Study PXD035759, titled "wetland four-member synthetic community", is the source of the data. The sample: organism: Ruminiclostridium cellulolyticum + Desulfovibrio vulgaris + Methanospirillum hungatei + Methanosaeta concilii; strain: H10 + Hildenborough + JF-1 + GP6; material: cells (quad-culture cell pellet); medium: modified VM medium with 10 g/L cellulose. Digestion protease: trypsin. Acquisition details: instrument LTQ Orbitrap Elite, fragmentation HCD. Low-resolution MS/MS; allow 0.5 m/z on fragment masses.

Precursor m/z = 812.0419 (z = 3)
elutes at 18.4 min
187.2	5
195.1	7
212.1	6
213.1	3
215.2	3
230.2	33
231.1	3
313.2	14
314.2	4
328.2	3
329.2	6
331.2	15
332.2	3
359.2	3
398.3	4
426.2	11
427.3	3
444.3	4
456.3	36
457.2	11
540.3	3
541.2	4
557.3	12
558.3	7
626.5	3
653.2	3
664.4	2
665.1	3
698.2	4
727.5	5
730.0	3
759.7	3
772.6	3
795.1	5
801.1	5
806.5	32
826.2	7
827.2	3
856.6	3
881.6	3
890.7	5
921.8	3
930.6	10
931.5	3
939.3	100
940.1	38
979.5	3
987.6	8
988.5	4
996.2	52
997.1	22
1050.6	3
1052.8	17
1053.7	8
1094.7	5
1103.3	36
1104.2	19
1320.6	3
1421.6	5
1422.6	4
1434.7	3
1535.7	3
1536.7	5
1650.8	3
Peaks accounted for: b2-H2O 212.1 | b2 230.2 | b3-H2O 313.2 | b3 331.2 | y3 359.2 | b4-H2O 426.2 | b4 444.3 | y4 456.3 | y4 M+1 457.2 | b5-NH3 541.2 | y5 557.3 | y7 727.5 | y15^2+ 826.2 | y8 856.6 | y16^2+ 890.7 | b17-H2O^2+ or y17-NH3^2+ 930.6 | y17^2+ or b17^2+ 939.3 | y18^2+ 996.2 | y10 1050.6 | y19^2+ 1052.8 | y20^2+ 1103.3 | y14 1536.7 | y15 1650.8
Call: TQTINPENQNDEGHEAVTPPDK (confident)
Mods: none | Matched intensity: 60% | Bond coverage: 12 of 21 | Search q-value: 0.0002 | Source protein: Uncharacterized protein (Ccel_0698, B8I7S0) | Residues: 889-910 | Protein's organism: Ruminiclostridium cellulolyticum